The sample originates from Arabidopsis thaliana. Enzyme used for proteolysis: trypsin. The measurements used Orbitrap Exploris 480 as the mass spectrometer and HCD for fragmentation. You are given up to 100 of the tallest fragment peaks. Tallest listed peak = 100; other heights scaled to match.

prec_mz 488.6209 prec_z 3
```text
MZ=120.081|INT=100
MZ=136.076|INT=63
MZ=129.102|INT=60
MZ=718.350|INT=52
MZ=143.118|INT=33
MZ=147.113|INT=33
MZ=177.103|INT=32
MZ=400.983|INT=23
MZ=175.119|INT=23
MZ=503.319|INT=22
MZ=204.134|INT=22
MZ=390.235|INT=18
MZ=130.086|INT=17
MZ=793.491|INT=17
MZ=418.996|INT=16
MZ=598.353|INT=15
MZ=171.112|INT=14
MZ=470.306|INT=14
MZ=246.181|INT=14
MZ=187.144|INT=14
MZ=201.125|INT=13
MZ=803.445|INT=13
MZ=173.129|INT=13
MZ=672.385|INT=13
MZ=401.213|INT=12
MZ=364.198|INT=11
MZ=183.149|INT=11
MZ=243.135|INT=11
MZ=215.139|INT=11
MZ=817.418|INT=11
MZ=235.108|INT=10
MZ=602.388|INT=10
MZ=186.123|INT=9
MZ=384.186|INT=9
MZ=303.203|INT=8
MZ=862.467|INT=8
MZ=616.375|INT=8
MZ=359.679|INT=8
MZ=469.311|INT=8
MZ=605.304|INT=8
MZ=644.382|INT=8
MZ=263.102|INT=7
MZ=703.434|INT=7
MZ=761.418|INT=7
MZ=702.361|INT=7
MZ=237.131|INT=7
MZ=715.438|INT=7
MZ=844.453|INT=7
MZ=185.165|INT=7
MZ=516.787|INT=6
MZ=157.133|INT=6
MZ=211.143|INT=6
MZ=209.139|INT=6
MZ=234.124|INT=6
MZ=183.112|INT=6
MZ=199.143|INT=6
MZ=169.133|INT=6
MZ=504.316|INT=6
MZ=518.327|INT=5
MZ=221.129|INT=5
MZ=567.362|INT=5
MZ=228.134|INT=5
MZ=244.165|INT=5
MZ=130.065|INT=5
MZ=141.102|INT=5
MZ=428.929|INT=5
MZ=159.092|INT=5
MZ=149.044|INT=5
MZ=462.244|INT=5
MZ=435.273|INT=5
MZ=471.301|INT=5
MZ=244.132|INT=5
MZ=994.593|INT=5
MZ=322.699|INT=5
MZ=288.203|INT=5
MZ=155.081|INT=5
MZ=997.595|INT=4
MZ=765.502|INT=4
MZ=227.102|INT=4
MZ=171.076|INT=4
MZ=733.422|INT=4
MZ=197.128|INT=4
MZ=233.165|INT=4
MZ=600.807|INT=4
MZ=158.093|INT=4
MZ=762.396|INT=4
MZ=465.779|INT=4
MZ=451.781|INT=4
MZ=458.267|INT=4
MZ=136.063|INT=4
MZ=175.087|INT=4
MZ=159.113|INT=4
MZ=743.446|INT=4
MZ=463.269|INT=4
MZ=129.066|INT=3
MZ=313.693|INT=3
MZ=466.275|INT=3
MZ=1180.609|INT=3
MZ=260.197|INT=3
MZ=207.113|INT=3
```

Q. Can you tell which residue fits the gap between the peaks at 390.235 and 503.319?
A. The peaks are 113.084 apart, matching leucine or isoleucine (L/I) with residue mass 113.084.

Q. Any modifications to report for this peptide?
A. Modifications to report: none.

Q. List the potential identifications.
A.
  KGLGLEYTVISVGK, 99%

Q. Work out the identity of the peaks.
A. 129.102 = y1-H2O, 130.086 = y1-NH3, 136.076 = Y immonium, 141.102 = b3-H2O^2+, 147.113 = y1, 186.123 = b2, 204.134 = y2, 228.134 = GLG internal, 303.203 = y3, 390.235 = y4, 469.311 = b5, 503.319 = y5, 598.353 = b6, 602.388 = y6, 703.434 = y7, 733.422 = a7, 761.418 = b7, 844.453 = b8-H2O, 862.467 = b8